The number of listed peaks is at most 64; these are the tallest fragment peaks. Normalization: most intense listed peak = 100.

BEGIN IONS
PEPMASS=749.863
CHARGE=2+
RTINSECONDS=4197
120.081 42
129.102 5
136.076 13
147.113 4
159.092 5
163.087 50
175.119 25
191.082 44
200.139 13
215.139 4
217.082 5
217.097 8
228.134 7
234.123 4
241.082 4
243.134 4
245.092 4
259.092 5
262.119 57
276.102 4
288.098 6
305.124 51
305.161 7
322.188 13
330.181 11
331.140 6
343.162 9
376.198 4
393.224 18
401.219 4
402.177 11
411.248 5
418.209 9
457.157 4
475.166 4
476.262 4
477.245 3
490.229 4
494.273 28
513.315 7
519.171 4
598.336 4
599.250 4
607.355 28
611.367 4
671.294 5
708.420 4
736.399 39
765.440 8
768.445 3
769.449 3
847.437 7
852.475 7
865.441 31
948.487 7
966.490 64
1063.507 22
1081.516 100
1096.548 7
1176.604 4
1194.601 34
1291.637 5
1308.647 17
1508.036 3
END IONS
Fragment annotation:
y1: 175.12
y2: 322.19
y3: 393.22
y4: 494.27
y5: 607.36
y6: 736.40
y7: 865.44
y8: 966.49
y9: 1081.52
y10: 1194.60
y11: 1308.65
b1: 191.08
b2: 305.12
b3: 418.21
y2-NH3: 305.16
y3-NH3: 376.20
y4-H2O: 476.26
y4-NH3: 477.25
y7-H2O: 847.44
y8-H2O: 948.49
y9-H2O: 1063.51
b2-NH3: 288.10
a1: 163.09
internal NL-CO: 200.14
internal LT: 215.14
internal DT: 217.08
internal NL: 228.13
internal EE-H2O: 241.08
internal EL: 243.13
internal EE: 259.09
internal NLD: 343.16
internal DTEE: 475.17
F immonium: 120.08
Sequence: [+43.0058]-FNLDTEELTAFR
Estimated probability: 0.99
Modified residues: carbamylation on the N-terminus
Molecular formula: C66H99N17O23
Theoretical neutral mass: 1497.7100 Da
Matched intensity: 76%
From protein: Integrin alpha-X (ITGAX, P20702)
Organism: Homo sapiens
Precursor neutral mass: 1497.711 Da
Order taken from the database: none

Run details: The sample was obtained from Homo sapiens. Experimental condition: clinical group: histologically normal; time: adult; material: monocytes; extract: basic reversed-phase peptide fractionation; method: basic reversed-phase fractionation, LTQ Orbitrap Elite; fraction: 12. Fragmentation used: HCD.